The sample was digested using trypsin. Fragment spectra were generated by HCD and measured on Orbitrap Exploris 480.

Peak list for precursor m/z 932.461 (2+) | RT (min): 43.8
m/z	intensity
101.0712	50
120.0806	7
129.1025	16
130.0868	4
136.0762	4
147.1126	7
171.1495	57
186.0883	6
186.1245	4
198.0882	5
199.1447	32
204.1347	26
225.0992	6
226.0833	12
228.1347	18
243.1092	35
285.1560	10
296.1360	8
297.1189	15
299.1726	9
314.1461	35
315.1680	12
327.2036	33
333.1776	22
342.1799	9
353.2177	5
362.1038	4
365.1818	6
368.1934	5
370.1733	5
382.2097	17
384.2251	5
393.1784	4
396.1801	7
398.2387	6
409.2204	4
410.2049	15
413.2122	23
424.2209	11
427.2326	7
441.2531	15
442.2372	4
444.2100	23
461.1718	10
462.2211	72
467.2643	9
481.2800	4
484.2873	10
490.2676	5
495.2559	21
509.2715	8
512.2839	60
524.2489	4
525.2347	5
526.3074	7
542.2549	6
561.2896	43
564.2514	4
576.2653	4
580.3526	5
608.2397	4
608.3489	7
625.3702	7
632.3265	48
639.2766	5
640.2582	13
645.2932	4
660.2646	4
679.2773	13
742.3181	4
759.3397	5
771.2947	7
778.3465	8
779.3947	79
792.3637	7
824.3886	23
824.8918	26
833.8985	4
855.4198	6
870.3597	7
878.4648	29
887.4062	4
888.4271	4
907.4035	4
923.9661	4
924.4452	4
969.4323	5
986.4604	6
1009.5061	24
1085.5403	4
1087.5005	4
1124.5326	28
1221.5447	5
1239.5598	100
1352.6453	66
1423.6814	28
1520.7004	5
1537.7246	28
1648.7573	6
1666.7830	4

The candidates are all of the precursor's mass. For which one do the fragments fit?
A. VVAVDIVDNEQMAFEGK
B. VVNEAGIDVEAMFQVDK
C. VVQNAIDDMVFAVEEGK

VVQNAIDDMVFAVEEGK, option C. Matched fragment ions of the b and y series: 4 for A, 3 for B and 21 for C.

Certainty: confident
Identified fragments: 101.0712 is Q immonium; 120.0806 is F immonium; 129.1025 is y1-18; 130.0868 is y1-17; 147.1126 is y1; 171.1495 is a2; 186.0883 is internal NA; 186.1245 is y2-18; 199.1447 is b2; 204.1347 is y2; 228.1347 is internal VQ; 243.1092 is internal QN; 299.1726 is internal NAI; 314.1461 is internal QNA; 315.1680 is y3-18; 327.2036 is b3; 333.1776 is y3; 342.1799 is internal VQN; 362.1038 is internal DDM; 413.2122 is internal VQNA; 424.2209 is b4-17; 427.2326 is internal QNAI; 444.2100 is y4-18; 461.1718 is internal DDMV; 462.2211 is y4; 484.2873 is a5; 495.2559 is b5-17; 512.2839 is b5; 561.2896 is y5; 625.3702 is b6; 632.3265 is y6; 779.3947 is y7; 824.3886 is y15-18^2; 824.8918 is y15-18^2 iso1; 855.4198 is b8; 878.4648 is y8; 969.4323 is b9-17; 986.4604 is b9; 1009.5061 is y9; 1085.5403 is b10; 1124.5326 is y10; 1221.5447 is y11-18; 1239.5598 is y11; 1352.6453 is y12; 1423.6814 is y13; 1520.7004 is y14-17; 1537.7246 is y14; 1648.7573 is y15-17